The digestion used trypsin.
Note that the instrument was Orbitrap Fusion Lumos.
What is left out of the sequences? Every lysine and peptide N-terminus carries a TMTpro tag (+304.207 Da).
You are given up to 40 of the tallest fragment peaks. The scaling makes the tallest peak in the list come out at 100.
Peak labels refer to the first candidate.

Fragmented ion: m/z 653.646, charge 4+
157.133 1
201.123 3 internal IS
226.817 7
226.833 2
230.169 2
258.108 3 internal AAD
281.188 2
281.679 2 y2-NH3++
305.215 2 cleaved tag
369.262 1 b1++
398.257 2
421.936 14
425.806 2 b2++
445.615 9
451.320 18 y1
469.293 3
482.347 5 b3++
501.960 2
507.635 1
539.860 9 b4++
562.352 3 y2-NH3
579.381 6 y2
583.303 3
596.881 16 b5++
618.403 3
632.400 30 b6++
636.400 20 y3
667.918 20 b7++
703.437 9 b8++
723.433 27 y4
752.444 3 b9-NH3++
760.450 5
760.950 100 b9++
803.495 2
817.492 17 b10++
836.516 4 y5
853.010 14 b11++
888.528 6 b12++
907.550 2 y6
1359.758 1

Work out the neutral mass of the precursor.
2610.555 Da = 4 × (m/z − 1.00728).

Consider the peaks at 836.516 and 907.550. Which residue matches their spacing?
Spacing 71.034 -> alanine (A), residue mass 71.037.

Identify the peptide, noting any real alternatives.
KLLDNAAADLAAISGQK, firm, 99%

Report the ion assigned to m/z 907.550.
m/z 907.550: y6, the last 6 residues (AISGQK), charge 1+.

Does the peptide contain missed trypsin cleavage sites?
1, on the C-terminal side of K1.

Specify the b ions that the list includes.
b1, b2, b3, b4, b5, b6, b7, b8, b9, b10, b11 and b12.

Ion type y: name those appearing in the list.
y1, y2, y3, y4, y5 and y6.